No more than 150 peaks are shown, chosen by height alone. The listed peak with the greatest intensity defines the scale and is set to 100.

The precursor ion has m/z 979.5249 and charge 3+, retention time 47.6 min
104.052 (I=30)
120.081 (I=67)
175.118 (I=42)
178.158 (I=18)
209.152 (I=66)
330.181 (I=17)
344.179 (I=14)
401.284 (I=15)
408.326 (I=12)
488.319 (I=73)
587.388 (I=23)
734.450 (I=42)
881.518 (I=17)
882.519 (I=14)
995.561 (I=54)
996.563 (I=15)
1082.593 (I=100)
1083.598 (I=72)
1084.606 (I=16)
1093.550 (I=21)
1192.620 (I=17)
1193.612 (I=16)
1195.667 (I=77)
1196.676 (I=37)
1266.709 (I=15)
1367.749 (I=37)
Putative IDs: {"LETAFVM(ox)TLAVMFVTALSNFFVSLIR": 0.99}
Formula: C138H218N30O36S2
Calculated monoisotopic mass: 2935.5591 Da
Backbone bonds with an ion: 14 of 25
Species: Vibrio cholerae
Observed mass: 2935.553 Da
Residues whose order the peaks leave open: L1-T3, A4-A10, M12-V14
Ion assignments:
mz,ion
104.052,immonium M
120.081,immonium F
175.118,y1
344.179,b3
401.284,y3
488.319,y4
587.388,y5
734.450,y6
881.518,y7
882.519,y7 M+1
995.561,y8
996.563,y8 M+1
1082.593,y9
1083.598,y9 M+1
1084.606,y9 M+2
1093.550,b10
1192.620,b11
1195.667,y10
1196.676,y10 M+1
1266.709,y11
1367.749,y12

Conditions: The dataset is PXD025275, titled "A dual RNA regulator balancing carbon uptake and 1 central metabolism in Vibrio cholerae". Species of origin: Vibrio cholerae O1 biovar El Tor str. N16961. Sample details: material: cell lysate immunoprecipitate; genotype: wild type with empty vector control; treatment: anti-FLAG pull-down; medium: LB; time: mid-log phase. The protease used was trypsin. Fragment spectra were generated by HCD and measured on Q Exactive Plus.